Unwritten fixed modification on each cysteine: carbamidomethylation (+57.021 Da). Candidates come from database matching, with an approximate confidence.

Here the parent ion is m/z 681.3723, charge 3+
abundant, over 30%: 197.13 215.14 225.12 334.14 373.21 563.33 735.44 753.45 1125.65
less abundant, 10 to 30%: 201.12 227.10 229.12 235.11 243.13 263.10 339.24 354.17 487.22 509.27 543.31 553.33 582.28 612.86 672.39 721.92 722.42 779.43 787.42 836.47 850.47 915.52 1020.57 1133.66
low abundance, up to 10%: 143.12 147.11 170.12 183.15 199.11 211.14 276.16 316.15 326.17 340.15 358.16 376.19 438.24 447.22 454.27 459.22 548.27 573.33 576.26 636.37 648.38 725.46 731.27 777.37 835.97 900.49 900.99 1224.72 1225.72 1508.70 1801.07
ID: EIELDFAVPLKDVTVPEK 99%
Calculated mass: 2041.0983 Da; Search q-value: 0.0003; Protein: Titin (Ttn, A2ASS6); Protein positions: 13272-13289; Observed mass: 2041.095 Da; Residues the ladder does not order: E1-I2, P9-L10, T14-V15
Annotation: 147.11 y1 | 183.15 internal PL-CO | 197.13 internal VP | 199.11 internal PE-CO | 201.12 internal VT | 211.14 internal PL | 215.14 a2 | 225.12 b2-H2O | 227.10 internal PE | 235.11 internal DF-CO | 243.13 b2 | 263.10 internal DF | 276.16 y2 | 316.15 internal DVT | 326.17 internal VPE | 334.14 internal DFA | 339.24 internal PLK | 340.15 internal ELD-H2O | 354.17 b3-H2O | 358.16 internal ELD | 373.21 y3 | 376.19 internal LDF | 447.22 internal LDFA | 454.27 y4-H2O | 553.33 internal PLKDV | 563.33 y10++ | 573.33 y5 | 582.28 b5-H2O | 612.86 y11++ | 648.38 y12++ | 672.39 y6 | 721.92 y13++ | 722.42 y13++ M+1 | 779.43 y14++ | 787.42 y7 | 835.97 y15++ | 900.49 y16++ | 900.99 y16++ M+1 | 915.52 y8 | 1125.65 y10 | 1224.72 y11
Probably mixed in: VELGIDLLAYGAK, charge 2, m/z 681.39; its peaks: 229.12 b2 | 438.24 y4 | 509.27 y5 | 735.44 y7 | 850.47 y8 | 1020.57 y10 | 1133.66 y11

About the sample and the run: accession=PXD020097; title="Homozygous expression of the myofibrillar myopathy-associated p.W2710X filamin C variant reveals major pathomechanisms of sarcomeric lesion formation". Organism(s): Mus musculus. Recorded for this sample: material: soleus muscle fiber sarcoplasm, laser-microdissected; extract: tryptic digest. Digestion of the proteins employed trypsin. Note that the instrument was Q Exactive.